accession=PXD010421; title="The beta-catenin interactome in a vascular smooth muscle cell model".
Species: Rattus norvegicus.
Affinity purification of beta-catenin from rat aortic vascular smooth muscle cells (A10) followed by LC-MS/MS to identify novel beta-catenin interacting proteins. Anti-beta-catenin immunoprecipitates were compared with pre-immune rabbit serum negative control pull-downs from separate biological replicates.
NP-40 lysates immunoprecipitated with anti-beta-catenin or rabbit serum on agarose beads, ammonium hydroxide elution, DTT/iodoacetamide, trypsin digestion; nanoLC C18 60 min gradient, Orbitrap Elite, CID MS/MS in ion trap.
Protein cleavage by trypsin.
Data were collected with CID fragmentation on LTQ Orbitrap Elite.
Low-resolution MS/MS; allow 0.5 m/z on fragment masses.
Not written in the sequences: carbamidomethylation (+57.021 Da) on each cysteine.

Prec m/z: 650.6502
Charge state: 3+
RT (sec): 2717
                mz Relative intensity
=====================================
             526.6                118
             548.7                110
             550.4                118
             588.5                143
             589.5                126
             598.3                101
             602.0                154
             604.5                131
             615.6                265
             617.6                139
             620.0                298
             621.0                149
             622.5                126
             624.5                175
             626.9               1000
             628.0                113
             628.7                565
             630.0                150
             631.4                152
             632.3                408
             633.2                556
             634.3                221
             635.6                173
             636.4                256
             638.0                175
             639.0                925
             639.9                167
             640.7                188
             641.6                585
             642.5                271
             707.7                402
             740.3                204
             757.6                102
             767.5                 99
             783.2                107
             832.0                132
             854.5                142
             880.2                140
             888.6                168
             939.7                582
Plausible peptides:
  HPVTGQFSSENSEYVLR (confidence 99%)
Modified residues: none
Formula: C85H128N24O29
Precursor mass error: +0.4 ppm
Bond coverage: 6 of 16
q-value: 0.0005
Interpreted peaks: 636.4 is b12++; 888.6 is b16++; 854.5 is b8; 832.0 is b15++; 550.4 is y4; 767.5 is b7